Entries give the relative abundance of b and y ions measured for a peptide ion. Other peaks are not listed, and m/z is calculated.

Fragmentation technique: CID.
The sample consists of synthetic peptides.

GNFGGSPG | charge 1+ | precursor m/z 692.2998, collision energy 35
260.124 1 y3
374.167 3 y5
433.183 3 b5
520.215 100 b6
521.235 17 y6
617.268 3 b7

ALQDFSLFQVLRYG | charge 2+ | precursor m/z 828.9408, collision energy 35
239.103 2 y2
313.187 3 b3
395.204 63 y3
428.214 4 b4
498.287 2 y8 2+
508.288 34 y4
575.282 10 b5
607.356 24 y5
615.338 1 y10 2+
662.314 7 b6
672.851 3 y11 2+
709.893 100 b12 2+
735.415 30 y6
736.880 17 y12 2+
775.398 12 b7
791.425 24 b13 2+
793.422 3 y13 2+
882.483 27 y7
922.467 15 b8
995.567 11 y8
1050.526 18 b9
1082.599 19 y9
1149.594 31 b10
1229.668 5 y10
1262.678 56 b11
1344.695 6 y11
1418.779 25 b12

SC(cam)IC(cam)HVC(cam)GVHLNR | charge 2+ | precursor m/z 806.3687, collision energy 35
248.070 5 b2
289.162 7 y2
361.154 6 b3
402.246 14 y3
521.185 4 b4
539.305 61 y4
546.280 13 y9 2+
605.749 3 b10 2+
626.295 34 y10 2+
638.373 7 y5
658.244 26 b5
662.291 1 b11 2+
682.837 30 y11 2+
695.395 33 y6
719.313 4 b12 2+
757.312 49 b6
762.853 8 y12 2+
855.425 100 y7
917.343 17 b7
954.494 48 y8
974.364 7 b8
1073.432 41 b9
1091.553 44 y9
1210.491 14 b10
1251.583 21 y10
1323.575 11 b11
1364.667 4 y11
1437.618 12 b12

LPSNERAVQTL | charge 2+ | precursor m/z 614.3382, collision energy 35
211.144 2 b2
233.150 11 y2
344.211 5 y6 2+
361.208 7 y3
412.219 3 b4
434.238 2 b8 2+
465.754 5 y8 2+
498.267 32 b9 2+
509.270 3 y9 2+
531.314 3 y5
541.262 7 b5
548.791 54 b10 2+
557.796 100 y10 2+
687.415 9 y6
697.363 5 b6
768.400 8 b7
816.457 3 y7
867.468 27 b8
930.500 4 y8
995.527 34 b9
1017.532 14 y9
1114.585 4 y10

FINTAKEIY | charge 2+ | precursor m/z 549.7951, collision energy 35
182.081 24 y1
261.160 13 b2
295.165 5 y2
362.697 1 y6 2+
375.203 8 b3
402.716 6 b7 2+
419.719 6 y7 2+
424.208 3 y3
459.258 14 b8 2+
476.250 7 b4
623.340 11 y5
675.382 5 b6
724.388 14 y6
804.425 19 b7
838.430 52 y7
917.509 100 b8
951.515 2 y8

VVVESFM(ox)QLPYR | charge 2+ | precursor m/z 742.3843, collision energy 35
298.213 2 b3
338.182 2 y2
427.255 3 b4
435.235 100 y3
514.287 3 b5
529.260 2 y8 2+
548.319 13 y4
593.782 4 y9 2+
643.316 35 y10 2+
661.356 3 b6
676.378 8 y5
692.850 3 y11 2+
808.391 4 b7
823.413 10 y6
936.450 9 b8
970.482 7 y7
1049.534 74 b9
1057.514 18 y8
1146.586 2 b10
1186.556 10 y9
1285.625 5 y10
1309.650 3 b11

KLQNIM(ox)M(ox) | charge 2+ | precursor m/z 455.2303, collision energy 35
166.053 30 y1
242.186 13 b2
313.089 100 y2
370.245 66 b3
372.707 8 b6 2+
426.173 24 y3
484.288 13 b4
540.216 80 y4
597.372 86 b5
668.274 17 y5
744.407 70 b6
781.358 1 y6

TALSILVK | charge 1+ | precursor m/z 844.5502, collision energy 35
246.181 5 y2
286.176 11 b3
359.265 82 y3
373.208 23 b4
472.349 45 y4
486.292 75 b5
559.381 59 y5
599.376 100 b6
672.465 57 y6
698.445 57 b7
743.503 7 y7

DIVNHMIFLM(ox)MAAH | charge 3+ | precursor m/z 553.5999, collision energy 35
227.114 3 y2
229.118 6 b2
288.617 3 y5 2+
298.151 4 y3
328.187 2 b3
345.159 16 y6 2+
355.668 2 b6 2+
412.210 13 b7 2+
418.693 42 y7 2+
429.191 19 y4
475.235 2 y8 2+
485.744 14 b8 2+
542.286 17 b9 2+
576.227 35 y5
579.289 1 b5
609.285 2 y10 2+
615.804 20 b10 2+
666.307 15 y11 2+
681.324 10 b11 2+
689.311 14 y6
710.329 8 b6
715.841 100 y12 2+
716.843 26 b12 2+
752.361 3 b13 2+
823.413 19 b7
836.379 23 y7
970.482 13 b8
1083.566 2 b9

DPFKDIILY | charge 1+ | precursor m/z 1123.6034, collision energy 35
360.155 3 b3
488.250 8 b4
603.277 5 b5
716.361 22 b6
764.455 6 y6
829.445 62 b7
911.524 5 y7
942.529 100 b8
1008.576 54 y8